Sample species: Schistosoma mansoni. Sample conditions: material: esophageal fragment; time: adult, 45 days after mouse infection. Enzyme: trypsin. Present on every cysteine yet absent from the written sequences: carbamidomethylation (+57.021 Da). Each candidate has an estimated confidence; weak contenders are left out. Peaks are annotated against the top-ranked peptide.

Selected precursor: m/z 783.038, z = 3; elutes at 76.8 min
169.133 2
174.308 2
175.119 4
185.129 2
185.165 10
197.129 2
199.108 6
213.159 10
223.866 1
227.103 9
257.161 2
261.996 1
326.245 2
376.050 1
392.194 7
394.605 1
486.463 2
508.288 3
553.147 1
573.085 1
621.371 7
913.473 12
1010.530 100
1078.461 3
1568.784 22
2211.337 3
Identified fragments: y1 (175.119), a2 (185.165), int. PE-CO (199.108), b2 (213.159), int. PE (227.103), y2-NH3 (257.161), b3 (326.245), y4 (508.288), y5 (621.371), y7 (913.473), y8 (1010.530)
Likeliest peptide: VLIMDTCEDM(ox)IPEYLSFVR [55%]; VLIM(ox)DTCEDMIPEYLSFVR [35%]
Precursor neutral mass: 2346.092 Da